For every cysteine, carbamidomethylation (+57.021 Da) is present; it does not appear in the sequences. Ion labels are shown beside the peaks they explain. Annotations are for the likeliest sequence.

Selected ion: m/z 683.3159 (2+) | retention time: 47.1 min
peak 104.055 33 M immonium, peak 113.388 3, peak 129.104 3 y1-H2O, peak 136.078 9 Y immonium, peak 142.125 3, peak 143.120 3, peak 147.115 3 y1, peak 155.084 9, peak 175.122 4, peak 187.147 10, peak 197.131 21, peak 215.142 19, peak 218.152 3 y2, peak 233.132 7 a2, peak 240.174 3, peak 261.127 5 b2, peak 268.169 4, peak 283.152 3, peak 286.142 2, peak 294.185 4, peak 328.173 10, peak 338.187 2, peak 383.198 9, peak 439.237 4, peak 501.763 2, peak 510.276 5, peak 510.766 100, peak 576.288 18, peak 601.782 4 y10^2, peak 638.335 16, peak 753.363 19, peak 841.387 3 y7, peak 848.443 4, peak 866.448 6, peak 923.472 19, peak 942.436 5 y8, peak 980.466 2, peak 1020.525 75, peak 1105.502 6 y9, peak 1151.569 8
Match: YPYTFDMTEAK
Estimated probability: 99%
Modifications: none | Elemental formula: C63H88N12O20S | Mass error: +15.7 ppm | Bonds covered: 6 of 10 | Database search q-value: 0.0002 | Order not shown by the fragments: F5-E9

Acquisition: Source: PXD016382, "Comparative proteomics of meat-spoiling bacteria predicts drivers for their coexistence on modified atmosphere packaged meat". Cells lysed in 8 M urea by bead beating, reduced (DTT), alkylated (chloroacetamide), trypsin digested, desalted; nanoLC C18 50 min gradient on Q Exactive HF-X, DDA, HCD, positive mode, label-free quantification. Conditions of this sample: material: bacterial cells; medium: meat simulation medium; time: exponential growth phase. Proteolysis: trypsin. Instrument: Q Exactive HF-X, HCD.